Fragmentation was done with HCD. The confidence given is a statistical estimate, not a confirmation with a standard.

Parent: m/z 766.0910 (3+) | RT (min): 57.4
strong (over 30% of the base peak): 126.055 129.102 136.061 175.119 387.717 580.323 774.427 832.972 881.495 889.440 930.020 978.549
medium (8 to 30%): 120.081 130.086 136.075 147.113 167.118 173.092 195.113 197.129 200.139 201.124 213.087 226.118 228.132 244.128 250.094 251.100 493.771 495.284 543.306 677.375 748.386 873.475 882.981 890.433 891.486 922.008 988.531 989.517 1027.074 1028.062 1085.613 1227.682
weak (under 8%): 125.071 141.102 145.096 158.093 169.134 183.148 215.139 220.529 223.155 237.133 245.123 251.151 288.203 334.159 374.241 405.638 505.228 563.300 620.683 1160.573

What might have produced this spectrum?
TAAPPPPPPSRPSVAVPPPPPNR - 0.99

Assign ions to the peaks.
145.096 a2
158.093 y1-NH3
167.118 PP-CO internal
169.134 VP-CO internal
173.092 b2
175.119 y1
195.113 PP internal
197.129 VP internal
226.118 b3-H2O
244.128 b3
387.717 y7^2+
563.300 y5-NH3
580.323 y5
677.375 y6
774.427 y7
832.972 y16^2+
881.495 y17^2+
930.020 y18^2+
978.549 y19^2+
1027.074 y20^2+
1227.682 y12

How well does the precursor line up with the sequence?
The error is +1.0 ppm, given a calculated m/z of 766.0902.

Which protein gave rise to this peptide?
Actin nucleation-promoting factor WASL (WASL, O00401), residues 319 to 341.

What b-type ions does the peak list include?
b2 and b3.

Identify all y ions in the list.
y1, y5, y6, y7, y12, y16, y17, y18, y19 and y20.